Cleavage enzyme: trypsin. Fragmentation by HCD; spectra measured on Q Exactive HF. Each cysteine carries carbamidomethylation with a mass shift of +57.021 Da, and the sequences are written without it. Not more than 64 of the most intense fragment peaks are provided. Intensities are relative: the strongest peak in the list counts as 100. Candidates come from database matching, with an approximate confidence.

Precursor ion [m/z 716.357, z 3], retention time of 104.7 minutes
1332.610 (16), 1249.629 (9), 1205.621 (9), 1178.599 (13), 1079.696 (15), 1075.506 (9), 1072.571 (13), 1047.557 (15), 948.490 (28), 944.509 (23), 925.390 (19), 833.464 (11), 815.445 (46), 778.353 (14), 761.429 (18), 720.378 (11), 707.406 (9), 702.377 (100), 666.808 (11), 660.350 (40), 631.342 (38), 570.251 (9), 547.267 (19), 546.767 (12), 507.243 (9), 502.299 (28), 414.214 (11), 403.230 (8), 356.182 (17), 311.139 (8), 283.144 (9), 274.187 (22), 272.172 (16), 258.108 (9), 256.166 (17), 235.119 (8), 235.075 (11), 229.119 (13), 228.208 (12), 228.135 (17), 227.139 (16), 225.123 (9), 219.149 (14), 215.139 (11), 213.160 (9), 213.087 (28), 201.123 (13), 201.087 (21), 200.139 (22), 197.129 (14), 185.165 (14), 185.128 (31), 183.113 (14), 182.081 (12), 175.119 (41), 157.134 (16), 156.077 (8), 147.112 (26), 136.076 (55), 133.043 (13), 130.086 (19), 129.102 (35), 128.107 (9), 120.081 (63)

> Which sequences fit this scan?
VFYHLPTGCQEIAEVEVR
Probability: 99%

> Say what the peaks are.
ion	m/z
y1	175.119
y2	274.187
y3	403.230
y4	502.299
y5	631.342
y6	702.377
y8	944.509
y9	1072.571
b4	547.267
b5	660.350
b9	1075.506
b11	1332.610
b11++	666.808
a2	219.149
internal-IA-CO	157.134
internal-IA	185.128
internal-AE	201.087
internal-EV-CO	201.123
internal-EV	229.119
internal-QE	258.108
internal-FY-CO	283.144
internal-FY	311.139
internal-YHL	414.214
immonium F	120.081
immonium C(cam)	133.043
immonium Y	136.076